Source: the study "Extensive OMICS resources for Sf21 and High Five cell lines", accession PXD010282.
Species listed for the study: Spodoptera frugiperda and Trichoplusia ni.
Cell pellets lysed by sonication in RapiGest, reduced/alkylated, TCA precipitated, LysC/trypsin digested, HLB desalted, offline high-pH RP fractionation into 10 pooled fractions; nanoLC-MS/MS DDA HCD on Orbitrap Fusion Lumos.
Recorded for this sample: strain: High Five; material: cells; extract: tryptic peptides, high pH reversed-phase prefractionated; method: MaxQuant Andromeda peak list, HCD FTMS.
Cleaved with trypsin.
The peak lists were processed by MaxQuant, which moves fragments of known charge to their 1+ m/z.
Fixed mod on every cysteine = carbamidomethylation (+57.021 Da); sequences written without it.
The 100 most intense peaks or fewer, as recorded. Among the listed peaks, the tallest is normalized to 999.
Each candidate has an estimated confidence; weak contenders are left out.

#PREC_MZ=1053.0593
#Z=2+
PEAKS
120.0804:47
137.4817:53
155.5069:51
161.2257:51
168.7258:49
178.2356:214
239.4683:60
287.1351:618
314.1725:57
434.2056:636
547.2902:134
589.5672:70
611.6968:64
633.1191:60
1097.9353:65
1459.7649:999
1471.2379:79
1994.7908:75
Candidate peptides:
1) [+43.0058]-TAAFLVPILNQMYEAGPVK - 40%
2) another sequence or form - 60%
Neutral mass: 2104.104 Da
Identified fragments: 1459.7649 is y13, 287.1351 is b3 +[+43.0058]-TAA, 434.2056 is b4 +F, 547.2902 is b5 +L, 120.0804 is Imm-F